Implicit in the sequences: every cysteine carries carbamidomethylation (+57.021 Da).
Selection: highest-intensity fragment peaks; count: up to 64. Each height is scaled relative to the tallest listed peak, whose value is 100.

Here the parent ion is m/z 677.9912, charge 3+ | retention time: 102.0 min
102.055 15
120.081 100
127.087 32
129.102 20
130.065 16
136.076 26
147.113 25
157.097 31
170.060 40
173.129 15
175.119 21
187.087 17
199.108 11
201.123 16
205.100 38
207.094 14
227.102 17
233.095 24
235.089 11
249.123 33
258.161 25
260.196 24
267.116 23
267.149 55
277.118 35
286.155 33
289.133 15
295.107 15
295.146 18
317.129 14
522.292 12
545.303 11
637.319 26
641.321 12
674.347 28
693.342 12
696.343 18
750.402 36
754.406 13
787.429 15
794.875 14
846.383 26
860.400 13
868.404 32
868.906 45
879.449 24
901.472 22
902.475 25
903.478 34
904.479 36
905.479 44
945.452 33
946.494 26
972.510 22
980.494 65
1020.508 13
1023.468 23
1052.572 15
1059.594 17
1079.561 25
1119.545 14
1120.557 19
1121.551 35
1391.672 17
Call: VWEPEPATVYFWDHQK
How sure: 90%
Close rivals: n/a
Modifications: none
Formula: C98H130N22O26
Calculated mass: 2030.9527 Da
Bond coverage: 5 of 15
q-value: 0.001
Order not fixed by the main ion series: V1-W2, E3-E5, P6-V9, F11-Q15
Labelled peaks: y1 (147.113); y6 (860.400); y7 (1023.468); y11 (1391.672); y11++ (696.343); b2 (286.155); y1-H2O (129.102); a2 (258.161); Imm-E (102.055); Imm-F (120.081); Imm-Y (136.076)
Further peaks fit a co-eluting peptide: TVSKDDEAVLANLEQELR (3+, m/z 677.35): y1 (175.119); b2 (201.123); y4 (545.303); y5 (674.347); y6 (787.429); b8 (846.383); y7 (901.472); b9 (945.452); y8 (972.510)

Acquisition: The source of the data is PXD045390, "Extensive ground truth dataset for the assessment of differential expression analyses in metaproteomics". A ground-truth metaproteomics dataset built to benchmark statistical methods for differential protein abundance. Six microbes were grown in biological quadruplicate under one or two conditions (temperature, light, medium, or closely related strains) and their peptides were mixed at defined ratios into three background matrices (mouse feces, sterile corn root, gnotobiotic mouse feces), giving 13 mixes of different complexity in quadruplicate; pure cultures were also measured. Protein digestion was performed with trypsin. Instrument: Orbitrap Exploris 480; fragmentation: HCD.